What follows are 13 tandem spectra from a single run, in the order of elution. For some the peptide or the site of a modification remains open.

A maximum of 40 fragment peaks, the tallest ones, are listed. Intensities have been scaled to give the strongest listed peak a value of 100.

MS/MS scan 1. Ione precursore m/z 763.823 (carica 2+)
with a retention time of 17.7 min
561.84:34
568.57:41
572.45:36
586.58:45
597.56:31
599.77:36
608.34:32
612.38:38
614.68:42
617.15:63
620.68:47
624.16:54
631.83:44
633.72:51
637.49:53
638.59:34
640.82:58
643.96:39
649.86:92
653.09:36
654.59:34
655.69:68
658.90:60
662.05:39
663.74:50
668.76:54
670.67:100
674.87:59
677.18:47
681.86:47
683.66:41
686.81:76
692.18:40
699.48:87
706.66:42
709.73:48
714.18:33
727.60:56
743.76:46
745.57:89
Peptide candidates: unknown

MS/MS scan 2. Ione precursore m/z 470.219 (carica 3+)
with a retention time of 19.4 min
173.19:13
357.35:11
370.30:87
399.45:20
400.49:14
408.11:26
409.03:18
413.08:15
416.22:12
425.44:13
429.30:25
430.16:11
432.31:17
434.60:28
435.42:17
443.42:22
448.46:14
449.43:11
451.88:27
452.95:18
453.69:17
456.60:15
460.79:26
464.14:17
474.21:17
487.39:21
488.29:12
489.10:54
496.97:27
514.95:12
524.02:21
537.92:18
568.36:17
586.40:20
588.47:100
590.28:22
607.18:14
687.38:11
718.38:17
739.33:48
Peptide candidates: none found

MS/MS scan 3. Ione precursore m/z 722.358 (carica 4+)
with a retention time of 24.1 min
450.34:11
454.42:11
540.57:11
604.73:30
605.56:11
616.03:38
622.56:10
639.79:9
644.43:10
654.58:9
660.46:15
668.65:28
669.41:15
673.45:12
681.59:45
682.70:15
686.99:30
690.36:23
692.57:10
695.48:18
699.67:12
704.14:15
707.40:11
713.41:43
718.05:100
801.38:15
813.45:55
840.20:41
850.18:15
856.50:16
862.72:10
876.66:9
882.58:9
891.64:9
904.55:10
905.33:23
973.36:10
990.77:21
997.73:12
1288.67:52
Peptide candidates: no peptide assigned

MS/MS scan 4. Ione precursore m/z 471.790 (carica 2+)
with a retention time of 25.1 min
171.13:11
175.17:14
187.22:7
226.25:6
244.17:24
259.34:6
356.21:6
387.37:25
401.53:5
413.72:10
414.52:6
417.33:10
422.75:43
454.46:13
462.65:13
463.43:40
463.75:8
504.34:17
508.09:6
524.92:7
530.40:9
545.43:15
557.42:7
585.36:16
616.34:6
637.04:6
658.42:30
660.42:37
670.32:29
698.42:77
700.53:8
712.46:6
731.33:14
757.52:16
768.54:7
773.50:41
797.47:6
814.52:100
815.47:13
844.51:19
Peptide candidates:
- KGVQELIR: 98%
Bonds covered: 6 of 7
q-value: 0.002
Residues whose order the peaks leave open: none
Assigned peaks: 175.17 y1, 401.53 y3, 462.65 precursor-H2O++, 530.40 y4, 658.42 y5, 757.52 y6, 768.54 b7, 797.47 y7-NH3, 814.52 y7, 815.47 y7 isotope

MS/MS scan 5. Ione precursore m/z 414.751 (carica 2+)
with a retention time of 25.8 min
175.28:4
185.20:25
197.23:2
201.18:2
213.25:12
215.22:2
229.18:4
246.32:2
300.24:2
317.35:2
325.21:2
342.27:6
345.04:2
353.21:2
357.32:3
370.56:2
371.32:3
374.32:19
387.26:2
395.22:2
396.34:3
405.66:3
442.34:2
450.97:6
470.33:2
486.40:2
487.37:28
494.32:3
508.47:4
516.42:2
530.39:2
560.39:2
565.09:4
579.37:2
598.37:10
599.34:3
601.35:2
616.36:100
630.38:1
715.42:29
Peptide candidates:
- IVEIGAAR: 98%
Bonds covered: 5 of 7
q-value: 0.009
Residues whose order the peaks leave open: G5-A7
Assigned peaks: 175.28 y1, 185.20 a2, 213.25 b2, 229.18 y2-NH3, 342.27 b3, 357.32 y4-NH3, 374.32 y4, 470.33 y5-NH3, 487.37 y5, 494.32 b5-H2O, 598.37 y6-H2O, 616.36 y6, 715.42 y7

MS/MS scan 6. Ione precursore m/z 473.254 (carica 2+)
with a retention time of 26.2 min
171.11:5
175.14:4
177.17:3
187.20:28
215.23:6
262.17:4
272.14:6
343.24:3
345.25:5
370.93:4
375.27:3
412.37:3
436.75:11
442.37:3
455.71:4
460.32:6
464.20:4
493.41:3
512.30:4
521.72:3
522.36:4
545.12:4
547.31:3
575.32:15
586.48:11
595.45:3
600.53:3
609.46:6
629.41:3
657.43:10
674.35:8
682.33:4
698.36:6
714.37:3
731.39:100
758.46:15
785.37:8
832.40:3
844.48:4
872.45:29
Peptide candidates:
- TLGVDDAVR: 98%
Bonds covered: 7 of 8
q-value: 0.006
Residues whose order the peaks leave open: A7-V8
Assigned peaks: 175.14 y1, 187.20 a2, 215.23 b2, 272.14 b3, 343.24 a4, 345.25 y3, 460.32 y4, 575.32 y5, 657.43 y6-NH3, 674.35 y6, 714.37 y7-NH3, 731.39 y7, 844.48 y8

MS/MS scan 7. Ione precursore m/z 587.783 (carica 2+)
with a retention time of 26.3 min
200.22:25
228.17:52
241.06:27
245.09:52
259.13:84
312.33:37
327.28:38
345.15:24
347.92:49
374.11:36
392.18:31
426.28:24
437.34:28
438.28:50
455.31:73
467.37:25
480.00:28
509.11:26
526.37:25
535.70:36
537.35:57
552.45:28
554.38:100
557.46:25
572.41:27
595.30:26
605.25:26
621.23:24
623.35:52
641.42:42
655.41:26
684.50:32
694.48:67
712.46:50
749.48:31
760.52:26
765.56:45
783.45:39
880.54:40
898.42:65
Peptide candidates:
- QVVQVSAADEE: 99%
Bonds covered: 8 of 10
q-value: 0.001
Residues whose order the peaks leave open: Q1-V2
Assigned peaks: 200.22 a2, 228.17 b2, 327.28 b3, 392.18 y3, 437.34 b4-H2O, 438.28 b4-NH3, 455.31 b4, 526.37 a5, 554.38 b5, 621.23 y6, 623.35 b6-H2O, 641.42 b6, 712.46 b7, 783.45 b8, 880.54 b9-H2O, 898.42 b9

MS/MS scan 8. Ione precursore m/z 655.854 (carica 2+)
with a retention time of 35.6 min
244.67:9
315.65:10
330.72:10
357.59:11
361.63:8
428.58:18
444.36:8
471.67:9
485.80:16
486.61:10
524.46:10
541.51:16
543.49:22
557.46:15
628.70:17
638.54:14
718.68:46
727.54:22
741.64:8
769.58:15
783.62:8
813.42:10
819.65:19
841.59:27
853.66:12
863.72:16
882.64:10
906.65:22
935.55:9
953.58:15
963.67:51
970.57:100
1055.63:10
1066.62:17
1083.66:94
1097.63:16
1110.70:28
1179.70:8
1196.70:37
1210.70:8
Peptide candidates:
- EAFGSTPFILTK: 90%
Bonds covered: 5 of 11
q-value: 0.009
Residues whose order the peaks leave open: E1-A2, P7-K12
Assigned peaks: 444.36 y8-H2O++, 718.68 y6, 819.65 y7, 906.65 y8, 963.67 y9, 1110.70 y10

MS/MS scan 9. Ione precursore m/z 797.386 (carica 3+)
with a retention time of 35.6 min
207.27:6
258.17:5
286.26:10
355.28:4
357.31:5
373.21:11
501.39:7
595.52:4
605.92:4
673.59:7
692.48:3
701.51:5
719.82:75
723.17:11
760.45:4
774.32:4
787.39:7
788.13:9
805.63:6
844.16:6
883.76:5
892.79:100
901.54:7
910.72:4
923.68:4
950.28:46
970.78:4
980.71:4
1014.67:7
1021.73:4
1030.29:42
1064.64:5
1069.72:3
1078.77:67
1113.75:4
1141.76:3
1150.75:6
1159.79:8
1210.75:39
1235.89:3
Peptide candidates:
- AYPC(+57.02)DPIEVATAARDVAEASGAR: 90%
Bonds covered: 10 of 22
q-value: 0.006
Residues whose order the peaks leave open: A10-D15, V16-R23
Assigned peaks: 286.26 y3-NH3, 373.21 y4-NH3, 595.52 y18+++, 673.59 y14++, 719.82 y21+++, 723.17 y15++, 760.45 y8, 787.39 y16++, 844.16 y17++, 892.79 y18++, 950.28 y19++, 1030.29 y20++, 1069.72 y21-H2O++, 1078.77 y21++, 1159.79 y22++

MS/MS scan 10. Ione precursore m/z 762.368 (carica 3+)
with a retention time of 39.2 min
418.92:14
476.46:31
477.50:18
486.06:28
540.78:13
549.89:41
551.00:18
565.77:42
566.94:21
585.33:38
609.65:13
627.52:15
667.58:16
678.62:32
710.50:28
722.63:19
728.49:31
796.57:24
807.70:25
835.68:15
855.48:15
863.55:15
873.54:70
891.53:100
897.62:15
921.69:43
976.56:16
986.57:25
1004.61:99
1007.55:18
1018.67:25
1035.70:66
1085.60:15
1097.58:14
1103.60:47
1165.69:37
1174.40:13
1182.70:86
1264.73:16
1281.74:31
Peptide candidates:
- ENHDMTYIVFNNEIFGLTK: 99%
Bonds covered: 10 of 18
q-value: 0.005
Residues whose order the peaks leave open: E1-M5, F15-K19
Assigned peaks: 565.77 y5, 566.94 y5 isotope, 627.52 b5, 678.62 y6, 710.50 b6-H2O, 728.49 b6, 807.70 y7, 863.55 a7, 873.54 b7-H2O, 891.53 b7, 921.69 y8, 976.56 a8, 986.57 b8-H2O, 1004.61 b8, 1018.67 y9-NH3, 1035.70 y9, 1085.60 b9-H2O, 1103.60 b9, 1182.70 y10, 1281.74 y11

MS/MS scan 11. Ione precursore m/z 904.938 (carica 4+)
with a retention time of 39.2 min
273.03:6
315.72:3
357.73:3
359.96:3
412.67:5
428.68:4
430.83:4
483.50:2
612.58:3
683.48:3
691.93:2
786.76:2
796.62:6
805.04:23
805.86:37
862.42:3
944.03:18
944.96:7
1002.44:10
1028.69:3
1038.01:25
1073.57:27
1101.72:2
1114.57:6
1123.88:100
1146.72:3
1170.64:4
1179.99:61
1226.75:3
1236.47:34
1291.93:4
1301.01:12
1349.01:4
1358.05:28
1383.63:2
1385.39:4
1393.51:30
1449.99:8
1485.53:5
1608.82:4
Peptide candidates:
- STTSAAEALANELITAADYDPERSYSISQKEER: 90%
Bonds covered: 11 of 32
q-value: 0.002
Residues whose order the peaks leave open: S1-E7, I14-D18, P21-R23, S24-R33
Assigned peaks: 786.76 y20+++, 805.04 y13++, 862.42 y14++, 944.03 y15++, 1146.72 b12, 1170.64 y20-H2O++, 1179.99 y20++, 1226.75 y10, 1236.47 y21++, 1301.01 y22++, 1358.05 y23++, 1393.51 y24++, 1449.99 y25++, 1485.53 y26++, 1608.82 y13

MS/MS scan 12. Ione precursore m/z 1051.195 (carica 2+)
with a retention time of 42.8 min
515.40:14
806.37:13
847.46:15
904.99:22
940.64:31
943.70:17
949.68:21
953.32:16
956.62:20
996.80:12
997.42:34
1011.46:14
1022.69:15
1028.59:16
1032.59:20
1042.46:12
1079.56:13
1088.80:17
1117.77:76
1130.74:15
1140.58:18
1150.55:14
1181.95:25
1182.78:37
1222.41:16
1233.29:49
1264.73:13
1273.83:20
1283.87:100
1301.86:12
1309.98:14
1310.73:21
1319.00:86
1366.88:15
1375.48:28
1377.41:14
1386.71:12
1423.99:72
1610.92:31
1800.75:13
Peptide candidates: no reliable match

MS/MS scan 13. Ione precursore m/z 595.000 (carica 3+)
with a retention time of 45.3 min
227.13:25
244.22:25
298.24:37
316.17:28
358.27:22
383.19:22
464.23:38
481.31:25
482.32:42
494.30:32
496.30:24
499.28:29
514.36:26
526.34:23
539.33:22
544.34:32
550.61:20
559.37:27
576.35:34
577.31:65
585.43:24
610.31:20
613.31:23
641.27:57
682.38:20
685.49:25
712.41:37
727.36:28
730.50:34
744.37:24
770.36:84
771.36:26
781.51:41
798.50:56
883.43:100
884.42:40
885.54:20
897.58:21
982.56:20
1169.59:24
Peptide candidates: no reliable match

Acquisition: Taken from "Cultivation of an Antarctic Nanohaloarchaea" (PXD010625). Sample details: run type: fraction series; organism: Candidatus Nanohaloarchaeum antarcticus with Halorubrum lacusprofundi (enrichment co-culture); material: cells (whole cell protein extract); extract: SDS-PAGE gel slice, in-gel trypsin digest; fraction: gel slice below 52 kDa. Digestion enzyme: trypsin. These spectra were measured on Orbitrap Fusion Lumos. Fragments were measured at unit resolution, so match them within 0.5 m/z.